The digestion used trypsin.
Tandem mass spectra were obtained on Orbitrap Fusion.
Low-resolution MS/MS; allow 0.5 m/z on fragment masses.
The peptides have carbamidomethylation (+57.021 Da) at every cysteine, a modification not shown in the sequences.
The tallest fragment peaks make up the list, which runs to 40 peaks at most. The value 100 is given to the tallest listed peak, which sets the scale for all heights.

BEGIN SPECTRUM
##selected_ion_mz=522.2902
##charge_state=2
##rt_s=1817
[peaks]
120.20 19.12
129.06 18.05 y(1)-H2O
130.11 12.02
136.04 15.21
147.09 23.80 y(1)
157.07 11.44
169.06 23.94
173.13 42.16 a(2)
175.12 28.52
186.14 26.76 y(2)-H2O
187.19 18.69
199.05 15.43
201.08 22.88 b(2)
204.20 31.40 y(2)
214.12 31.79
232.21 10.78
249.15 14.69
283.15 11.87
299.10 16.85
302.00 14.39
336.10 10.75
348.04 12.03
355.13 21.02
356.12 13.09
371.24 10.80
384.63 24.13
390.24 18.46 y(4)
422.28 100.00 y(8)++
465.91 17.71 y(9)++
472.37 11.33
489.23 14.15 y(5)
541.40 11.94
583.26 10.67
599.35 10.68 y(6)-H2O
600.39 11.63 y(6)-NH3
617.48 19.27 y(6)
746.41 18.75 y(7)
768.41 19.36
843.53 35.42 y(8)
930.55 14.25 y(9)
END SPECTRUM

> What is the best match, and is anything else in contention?
- ISPEQVSVGK (0.99)

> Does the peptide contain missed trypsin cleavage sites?
Zero missed sites.

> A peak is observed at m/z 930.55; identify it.
The ion y(9) gives the peak at m/z 930.55; it corresponds to the last 9 residues (SPEQVSVGK), charge 1+.